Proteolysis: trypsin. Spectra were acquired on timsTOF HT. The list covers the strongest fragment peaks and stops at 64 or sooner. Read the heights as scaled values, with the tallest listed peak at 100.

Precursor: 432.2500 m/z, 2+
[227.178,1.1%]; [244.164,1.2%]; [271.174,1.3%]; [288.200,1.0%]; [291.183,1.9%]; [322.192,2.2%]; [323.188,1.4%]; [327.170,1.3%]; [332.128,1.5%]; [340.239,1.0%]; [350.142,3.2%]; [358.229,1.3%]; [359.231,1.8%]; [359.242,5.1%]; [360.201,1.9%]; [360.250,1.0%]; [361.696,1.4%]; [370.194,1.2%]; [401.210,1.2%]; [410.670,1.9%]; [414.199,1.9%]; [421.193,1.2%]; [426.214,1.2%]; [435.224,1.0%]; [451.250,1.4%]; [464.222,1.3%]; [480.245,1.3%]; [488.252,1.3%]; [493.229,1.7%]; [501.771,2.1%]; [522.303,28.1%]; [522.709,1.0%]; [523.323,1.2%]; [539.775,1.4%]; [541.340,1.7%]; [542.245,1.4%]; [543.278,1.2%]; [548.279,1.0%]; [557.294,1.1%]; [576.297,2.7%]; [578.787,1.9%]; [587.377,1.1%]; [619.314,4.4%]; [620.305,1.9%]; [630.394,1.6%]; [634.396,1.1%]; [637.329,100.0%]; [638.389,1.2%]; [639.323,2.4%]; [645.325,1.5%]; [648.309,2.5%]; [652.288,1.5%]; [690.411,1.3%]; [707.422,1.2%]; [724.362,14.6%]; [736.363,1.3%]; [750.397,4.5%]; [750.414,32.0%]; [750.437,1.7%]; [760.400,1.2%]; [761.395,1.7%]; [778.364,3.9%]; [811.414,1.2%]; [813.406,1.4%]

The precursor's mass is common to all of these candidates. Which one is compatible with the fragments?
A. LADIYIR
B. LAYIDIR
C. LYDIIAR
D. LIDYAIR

Select D (LIDYAIR). Matched b and y ions per candidate: 3 for A, 3 for B, 2 for C and 7 for D.

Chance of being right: 0.90
Fragment matches: {"b2+": 227.178, "y2-NH3+": 271.174, "y2+": 288.200, "y3+": 359.242, "y4+": 522.303, "b5+": 576.297, "y5-H2O+": 619.314, "y5-NH3+": 620.305, "y5+": 637.329, "y6+": 750.414}